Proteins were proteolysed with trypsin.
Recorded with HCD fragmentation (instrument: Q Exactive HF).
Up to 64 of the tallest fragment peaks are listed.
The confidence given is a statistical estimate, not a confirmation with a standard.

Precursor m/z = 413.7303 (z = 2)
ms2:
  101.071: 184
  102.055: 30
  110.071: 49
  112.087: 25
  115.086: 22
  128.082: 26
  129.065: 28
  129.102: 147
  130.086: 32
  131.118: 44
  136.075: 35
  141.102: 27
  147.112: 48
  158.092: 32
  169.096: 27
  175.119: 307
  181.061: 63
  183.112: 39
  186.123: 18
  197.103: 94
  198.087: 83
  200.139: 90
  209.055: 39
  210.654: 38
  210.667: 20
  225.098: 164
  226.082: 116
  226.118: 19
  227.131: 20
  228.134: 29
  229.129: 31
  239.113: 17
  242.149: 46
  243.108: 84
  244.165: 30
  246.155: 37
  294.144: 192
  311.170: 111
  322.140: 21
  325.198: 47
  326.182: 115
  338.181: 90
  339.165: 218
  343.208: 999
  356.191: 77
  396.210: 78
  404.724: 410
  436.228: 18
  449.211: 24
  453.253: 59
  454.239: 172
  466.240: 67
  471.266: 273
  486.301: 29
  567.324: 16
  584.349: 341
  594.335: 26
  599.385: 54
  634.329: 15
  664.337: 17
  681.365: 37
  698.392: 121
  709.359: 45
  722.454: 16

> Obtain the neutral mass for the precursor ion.
Computed: 825.446 Da. Method: (m/z − 1.00728) × 2.

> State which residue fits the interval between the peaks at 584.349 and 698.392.
Delta = 114.043; match: asparagine (N) (residue mass 114.043).

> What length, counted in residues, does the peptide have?
It has 7 residues.

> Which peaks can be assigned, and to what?
a1	101.07
imm. R-NH3	112.09
int. PA-CO	141.10
y1-NH3	158.09
int. PA	169.10
y1	175.12
int. NL-CO	200.14
b2-H2O	225.10
b2-NH3	226.08
int. QP	226.12
int. NL	228.13
y2-NH3	229.13
int. LQ	242.15
b2	243.11
y2	246.16
y3-H2O	325.20
y3-NH3	326.18
b3-H2O	338.18
b3-NH3	339.17
y3	343.21
b3	356.19
precursor-H2O^2	404.72
y4-H2O	453.25
y4-NH3	454.24
b4-H2O	466.24
y4	471.27
y5-NH3	567.32
y5	584.35
b6-H2O	634.33
y6-NH3	681.37
y6	698.39

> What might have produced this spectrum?
QNLQPAR 0.99

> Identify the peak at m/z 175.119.
That's y1 at m/z 175.119, in other words the last residue (R), charge 1+.

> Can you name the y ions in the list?
y1, y2, y3, y4, y5 and y6.